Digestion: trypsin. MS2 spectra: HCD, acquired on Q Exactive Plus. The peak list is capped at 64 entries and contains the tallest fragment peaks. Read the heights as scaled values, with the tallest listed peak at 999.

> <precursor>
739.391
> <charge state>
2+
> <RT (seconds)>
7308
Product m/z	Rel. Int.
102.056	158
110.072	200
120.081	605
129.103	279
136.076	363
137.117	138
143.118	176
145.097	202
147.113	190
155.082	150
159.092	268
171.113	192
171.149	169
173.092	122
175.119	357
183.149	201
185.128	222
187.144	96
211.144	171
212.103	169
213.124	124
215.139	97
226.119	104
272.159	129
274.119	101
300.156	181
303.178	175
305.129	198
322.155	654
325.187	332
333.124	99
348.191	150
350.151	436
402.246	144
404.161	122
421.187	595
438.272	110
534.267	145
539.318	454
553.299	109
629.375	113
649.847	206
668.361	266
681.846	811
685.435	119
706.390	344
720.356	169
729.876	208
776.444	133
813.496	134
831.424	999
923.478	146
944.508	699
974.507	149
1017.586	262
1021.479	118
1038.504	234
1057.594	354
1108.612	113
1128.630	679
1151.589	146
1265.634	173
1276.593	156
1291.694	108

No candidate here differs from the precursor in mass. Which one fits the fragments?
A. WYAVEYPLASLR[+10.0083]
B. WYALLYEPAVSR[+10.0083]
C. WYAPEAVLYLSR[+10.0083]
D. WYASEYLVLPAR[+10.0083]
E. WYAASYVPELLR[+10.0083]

Option B: WYALLYEPAVSR[+10.0083]. Compare the matched b and y ions: 6 for A, 12 for B, 7 for C, 6 for D and 6 for E.

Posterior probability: 99%
Peak labels: y1 = 185.128, y2 = 272.159, y5 = 539.318, y6 = 668.361, y7 = 831.424, y8 = 944.508, y9 = 1057.594, y10 = 1128.630, y11 = 1291.694, b2 = 350.151, b3 = 421.187, b4 = 534.267, a2 = 322.155, AV-CO internal = 143.118, AV internal = 171.113, YAL internal = 348.191, immonium E = 102.056, immonium Y = 136.076, immonium W = 159.092